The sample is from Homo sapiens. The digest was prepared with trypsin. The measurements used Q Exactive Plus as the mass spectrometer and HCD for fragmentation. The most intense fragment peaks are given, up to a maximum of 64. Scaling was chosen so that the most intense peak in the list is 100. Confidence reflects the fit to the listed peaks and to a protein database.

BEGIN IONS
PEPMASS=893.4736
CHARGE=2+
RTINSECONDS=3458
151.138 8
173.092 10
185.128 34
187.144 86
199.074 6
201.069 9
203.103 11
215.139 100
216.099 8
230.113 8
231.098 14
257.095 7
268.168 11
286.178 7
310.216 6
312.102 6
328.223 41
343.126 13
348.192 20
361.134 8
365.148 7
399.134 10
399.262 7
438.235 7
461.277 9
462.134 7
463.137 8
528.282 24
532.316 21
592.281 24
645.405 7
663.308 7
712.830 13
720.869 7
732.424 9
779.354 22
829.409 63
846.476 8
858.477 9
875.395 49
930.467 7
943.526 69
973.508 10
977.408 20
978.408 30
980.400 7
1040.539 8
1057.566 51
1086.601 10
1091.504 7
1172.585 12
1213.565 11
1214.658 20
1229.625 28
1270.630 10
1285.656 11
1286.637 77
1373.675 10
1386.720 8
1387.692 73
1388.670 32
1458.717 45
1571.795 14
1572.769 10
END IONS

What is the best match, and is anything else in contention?
TLLATGGDNPNSLAIYR[Label:13C(6)15N(4)] (confidence 99%)

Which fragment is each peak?
173.092 (internal-AT), 185.128 (y1), 187.144 (a2), 215.139 (b2), 216.099 (internal-TGG), 230.113 (internal-ATG), 268.168 (internal-LAT-H2O), 286.178 (internal-LAT), 310.216 (b3-H2O), 328.223 (b3), 348.192 (y2), 399.262 (b4), 461.277 (y3), 532.316 (y4), 645.405 (y5), 720.869 (y14-H2O 2+), 732.424 (y6), 846.476 (y7), 943.526 (y8), 1040.539 (y9-NH3), 1057.566 (y9), 1172.585 (y10), 1229.625 (y11), 1286.637 (y12), 1387.692 (y13), 1458.717 (y14), 1571.795 (y15)

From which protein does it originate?
DDB1- and CUL4-associated factor 12 (DCAF12, Q5T6F0), residues 153 to 169.

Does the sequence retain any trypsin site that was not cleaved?
The peptide contains none.